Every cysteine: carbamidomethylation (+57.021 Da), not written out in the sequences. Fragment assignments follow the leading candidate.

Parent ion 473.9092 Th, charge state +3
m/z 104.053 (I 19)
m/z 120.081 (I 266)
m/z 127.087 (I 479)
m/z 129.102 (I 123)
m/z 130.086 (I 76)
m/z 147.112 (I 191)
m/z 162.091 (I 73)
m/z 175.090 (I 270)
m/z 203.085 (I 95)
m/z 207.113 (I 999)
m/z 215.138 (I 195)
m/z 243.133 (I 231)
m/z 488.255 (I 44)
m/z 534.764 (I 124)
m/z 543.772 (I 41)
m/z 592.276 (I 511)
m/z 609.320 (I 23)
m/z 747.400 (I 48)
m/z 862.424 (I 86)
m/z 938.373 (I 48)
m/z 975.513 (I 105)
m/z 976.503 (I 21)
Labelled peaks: y1+ (147.112); y7+ (747.400); y8+ (862.424); y9+ (975.513); y9++ (488.255); y11++ (609.320); b2+ (203.085); y1-H2O+ (129.102); y1-NH3+ (130.086); y10-H2O++ (543.772); a2+ (175.090); M immonium (104.053)
Rank 1: AMIELDGTENKAK (90%)
Mods: none; Formula: C59H102N16O22S; Calculated monoisotopic mass: 1418.7075 Da; Bond coverage: 5 of 12; Organism: Pseudomonas putida

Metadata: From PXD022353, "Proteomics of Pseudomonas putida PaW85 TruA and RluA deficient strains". Source organism: Pseudomonas putida KT2440. The sample: strain: PaW85 (KT2440 isogenic); material: whole cells; genotype: rluA deletion; medium: M9 glucose + casamino acids; time: mid-log phase. The protease here was trypsin. Spectrometer: LTQ Orbitrap XL.